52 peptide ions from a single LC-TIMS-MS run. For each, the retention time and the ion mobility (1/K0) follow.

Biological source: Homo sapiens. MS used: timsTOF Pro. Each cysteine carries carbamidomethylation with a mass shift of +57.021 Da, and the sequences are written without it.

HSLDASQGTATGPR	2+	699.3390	19.0	0.977
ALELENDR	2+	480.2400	28.7	0.832
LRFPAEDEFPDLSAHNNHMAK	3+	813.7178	55.4	1.057
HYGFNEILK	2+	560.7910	44.6	0.912
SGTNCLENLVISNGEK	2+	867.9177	58.5	1.078
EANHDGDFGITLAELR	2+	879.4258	65.8	1.106
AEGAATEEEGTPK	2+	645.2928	17.5	0.924
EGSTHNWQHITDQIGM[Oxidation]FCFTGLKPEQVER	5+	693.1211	72.3	0.917
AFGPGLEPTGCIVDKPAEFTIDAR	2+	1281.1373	73.9	1.320
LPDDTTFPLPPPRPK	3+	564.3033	56.8	0.804
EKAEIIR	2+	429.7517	14.2	0.797
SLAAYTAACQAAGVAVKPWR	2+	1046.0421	65.2	1.281
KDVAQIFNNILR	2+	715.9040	69.0	1.007
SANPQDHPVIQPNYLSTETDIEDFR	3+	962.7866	70.5	1.033
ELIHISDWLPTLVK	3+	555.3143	92.7	0.873
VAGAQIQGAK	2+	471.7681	18.3	0.794
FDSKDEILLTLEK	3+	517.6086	65.3	0.801
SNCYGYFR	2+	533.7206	34.7	0.856
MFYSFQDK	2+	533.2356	47.7	0.869
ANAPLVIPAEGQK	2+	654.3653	45.5	0.966
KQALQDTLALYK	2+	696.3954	46.5	1.009
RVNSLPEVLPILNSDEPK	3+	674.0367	72.7	0.903
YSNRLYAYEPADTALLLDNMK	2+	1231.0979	88.5	1.309
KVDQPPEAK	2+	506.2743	4.0	0.831
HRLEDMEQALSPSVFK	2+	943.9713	59.6	1.178
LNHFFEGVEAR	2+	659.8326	42.5	0.975
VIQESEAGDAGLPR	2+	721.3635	37.8	1.020
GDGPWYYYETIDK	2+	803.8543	67.6	1.042
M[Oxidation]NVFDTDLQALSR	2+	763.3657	69.1	1.037
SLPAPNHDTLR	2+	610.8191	28.7	0.942
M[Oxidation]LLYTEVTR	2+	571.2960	45.3	0.913
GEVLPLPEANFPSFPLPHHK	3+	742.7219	80.0	0.912
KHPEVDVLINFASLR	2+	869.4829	69.0	1.118
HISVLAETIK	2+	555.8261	40.7	0.895
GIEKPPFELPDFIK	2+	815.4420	80.0	1.065
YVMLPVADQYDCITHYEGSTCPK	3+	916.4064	71.0	1.045
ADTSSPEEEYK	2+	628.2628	22.1	0.907
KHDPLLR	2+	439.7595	3.3	0.807
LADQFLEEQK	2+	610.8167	45.4	0.933
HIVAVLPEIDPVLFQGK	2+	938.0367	87.2	1.164
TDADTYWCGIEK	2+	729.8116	51.9	0.990
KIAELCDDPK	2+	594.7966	24.7	0.920
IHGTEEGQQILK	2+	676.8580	28.2	0.980
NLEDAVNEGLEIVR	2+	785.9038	80.3	1.029
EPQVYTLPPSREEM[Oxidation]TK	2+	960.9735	37.4	1.185
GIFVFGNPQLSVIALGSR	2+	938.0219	98.5	1.143
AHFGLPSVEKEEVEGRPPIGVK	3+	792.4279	51.9	1.027
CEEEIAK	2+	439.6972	12.3	0.825
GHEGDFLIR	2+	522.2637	35.8	0.854
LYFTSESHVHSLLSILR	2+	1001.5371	74.8	1.262
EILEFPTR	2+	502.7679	55.1	0.860
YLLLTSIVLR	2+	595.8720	88.0	0.955